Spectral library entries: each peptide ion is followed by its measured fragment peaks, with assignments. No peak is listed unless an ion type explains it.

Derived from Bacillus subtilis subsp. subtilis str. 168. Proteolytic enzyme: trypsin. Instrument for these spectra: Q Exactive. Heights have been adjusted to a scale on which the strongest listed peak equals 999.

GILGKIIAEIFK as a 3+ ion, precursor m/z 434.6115
[129.102,839] = y1-18
[130.087,82] = y1-17
[143.118,999] = a2
[147.113,138] = y1
[171.112,173] = b2
[186.124,237] = int GK
[294.182,220] = y2
[299.207,186] = int LGK
[607.345,90] = y5
[720.429,169] = y6
[833.514,229] = y7
ID confidence: firm, 99%